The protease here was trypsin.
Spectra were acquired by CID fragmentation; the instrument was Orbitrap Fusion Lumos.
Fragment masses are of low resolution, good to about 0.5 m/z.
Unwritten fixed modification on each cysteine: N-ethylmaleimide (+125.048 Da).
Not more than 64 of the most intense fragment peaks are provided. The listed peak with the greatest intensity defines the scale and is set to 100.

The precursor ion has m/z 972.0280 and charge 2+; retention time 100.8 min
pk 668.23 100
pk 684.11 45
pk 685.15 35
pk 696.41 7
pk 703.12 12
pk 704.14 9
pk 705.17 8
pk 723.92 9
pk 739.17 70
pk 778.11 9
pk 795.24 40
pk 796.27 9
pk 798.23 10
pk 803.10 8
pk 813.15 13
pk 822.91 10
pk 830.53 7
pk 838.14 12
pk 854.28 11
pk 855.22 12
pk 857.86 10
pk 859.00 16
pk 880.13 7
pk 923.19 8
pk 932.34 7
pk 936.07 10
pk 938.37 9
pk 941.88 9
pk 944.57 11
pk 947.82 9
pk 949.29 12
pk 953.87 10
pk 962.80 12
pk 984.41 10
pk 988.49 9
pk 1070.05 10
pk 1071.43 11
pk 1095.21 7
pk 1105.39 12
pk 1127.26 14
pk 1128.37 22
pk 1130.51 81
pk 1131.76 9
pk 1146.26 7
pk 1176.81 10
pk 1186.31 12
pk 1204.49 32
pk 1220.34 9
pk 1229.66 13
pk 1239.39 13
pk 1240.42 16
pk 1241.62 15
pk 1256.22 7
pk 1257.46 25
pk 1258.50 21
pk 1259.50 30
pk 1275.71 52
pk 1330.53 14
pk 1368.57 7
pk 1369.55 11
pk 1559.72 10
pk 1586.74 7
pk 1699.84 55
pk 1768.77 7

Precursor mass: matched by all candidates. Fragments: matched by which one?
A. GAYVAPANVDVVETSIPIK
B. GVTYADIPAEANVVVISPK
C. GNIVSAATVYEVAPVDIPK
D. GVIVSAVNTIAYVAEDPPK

Choice C (GNIVSAATVYEVAPVDIPK). b and y ions that find a matching peak: 1 for A, 2 for B, 13 for C and 1 for D.

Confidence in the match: 99%
Explained peaks: 668.23 -> y(6), 739.17 -> y(7), 838.14 -> y(8), 1130.51 -> y(10), 1229.66 -> y(11), 1330.53 -> y(12), 1559.72 -> y(15), 813.15 -> b(9), 1105.39 -> b(11), 1204.49 -> b(12), 1275.71 -> b(13), 1586.74 -> b(16), 1699.84 -> b(17), 696.41 -> b(8)-H2O, 795.24 -> b(9)-H2O, 1257.46 -> b(13)-H2O, 1768.77 -> a(18), 962.80 -> prec-H2O^2+